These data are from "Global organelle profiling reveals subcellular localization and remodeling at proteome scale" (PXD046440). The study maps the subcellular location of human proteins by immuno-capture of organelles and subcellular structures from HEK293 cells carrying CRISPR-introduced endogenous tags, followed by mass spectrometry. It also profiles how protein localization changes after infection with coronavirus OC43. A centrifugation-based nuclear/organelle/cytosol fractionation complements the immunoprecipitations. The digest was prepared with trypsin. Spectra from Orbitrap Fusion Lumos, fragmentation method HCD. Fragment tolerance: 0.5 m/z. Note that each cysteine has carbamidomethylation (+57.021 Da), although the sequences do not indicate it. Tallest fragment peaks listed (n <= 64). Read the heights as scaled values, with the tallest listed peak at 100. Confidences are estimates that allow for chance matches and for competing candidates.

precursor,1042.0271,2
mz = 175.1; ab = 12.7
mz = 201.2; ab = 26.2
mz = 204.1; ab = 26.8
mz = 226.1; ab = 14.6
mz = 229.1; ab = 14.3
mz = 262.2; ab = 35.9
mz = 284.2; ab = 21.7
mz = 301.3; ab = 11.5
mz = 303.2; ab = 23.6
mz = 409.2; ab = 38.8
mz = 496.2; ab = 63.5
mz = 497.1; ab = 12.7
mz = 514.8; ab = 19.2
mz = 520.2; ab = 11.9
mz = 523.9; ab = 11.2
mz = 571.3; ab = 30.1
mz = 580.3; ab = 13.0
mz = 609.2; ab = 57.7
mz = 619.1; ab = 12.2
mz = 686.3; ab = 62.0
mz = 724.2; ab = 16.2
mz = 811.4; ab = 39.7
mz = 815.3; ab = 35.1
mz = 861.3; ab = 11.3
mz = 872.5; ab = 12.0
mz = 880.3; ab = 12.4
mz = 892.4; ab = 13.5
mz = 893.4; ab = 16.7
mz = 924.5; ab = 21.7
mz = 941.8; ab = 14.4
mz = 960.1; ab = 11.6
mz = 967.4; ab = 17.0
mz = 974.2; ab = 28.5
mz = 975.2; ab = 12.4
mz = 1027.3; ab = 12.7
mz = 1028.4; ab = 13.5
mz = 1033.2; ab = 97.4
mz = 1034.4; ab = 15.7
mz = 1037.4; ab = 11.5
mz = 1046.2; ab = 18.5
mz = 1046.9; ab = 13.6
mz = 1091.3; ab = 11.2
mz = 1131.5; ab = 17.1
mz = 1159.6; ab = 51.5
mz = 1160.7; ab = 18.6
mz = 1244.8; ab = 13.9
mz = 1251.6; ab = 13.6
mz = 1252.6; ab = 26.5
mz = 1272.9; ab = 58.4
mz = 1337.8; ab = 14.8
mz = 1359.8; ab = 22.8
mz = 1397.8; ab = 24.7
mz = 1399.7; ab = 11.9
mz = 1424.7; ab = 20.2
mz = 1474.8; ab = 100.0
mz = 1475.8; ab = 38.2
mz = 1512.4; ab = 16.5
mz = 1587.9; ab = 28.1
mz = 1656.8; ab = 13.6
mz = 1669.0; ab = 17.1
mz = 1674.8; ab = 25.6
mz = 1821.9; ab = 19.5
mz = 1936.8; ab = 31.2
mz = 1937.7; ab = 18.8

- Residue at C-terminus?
  Residue: lysine (K).

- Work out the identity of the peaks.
  262.2 y2 +DK; 409.2 y3 +F; 496.2 y4 +S; 609.2 y5 +I; 724.2 y6 +D; 811.4 y7 +S; 924.5 y8 +L; 1037.4 y9 +I; 1397.8 y13; 571.3 b5; 686.3 b6 +D; 815.3 b7 +E; 523.9 b10 2+ +SGS; 1159.6 b11 +I; 580.3 b11 2+; 1272.9 b12 +L; 1359.8 b13 +S; 1474.8 b14 +D; 1587.9 b15 +I; 1674.8 b16 +S; 1821.9 b17 +F; 1936.8 b18 +D; 1251.6 y12-NH3; 1028.4 b10-H2O; 1656.8 b16-H2O; 1033.2 prec-H2O 2+; 497.1 y4 isotope; 1160.7 b11 isotope; 1475.8 b14 isotope; 1937.7 b18 isotope

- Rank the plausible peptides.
  RLSTIDESGSILSDISFDK
Confidence: 0.99

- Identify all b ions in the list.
  b5, b6, b7, b10, b11, b12, b13, b14, b15, b16, b17 and b18.

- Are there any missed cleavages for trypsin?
  No cut occurred after R1, so the count is 1.

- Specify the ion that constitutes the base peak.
  Ion: b14. m/z: 1474.8. Corresponds to the first 14 residues (RLSTIDESGSILSD), charge 1+.

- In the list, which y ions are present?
  y2, y3, y4, y5, y6, y7, y8, y9 and y13.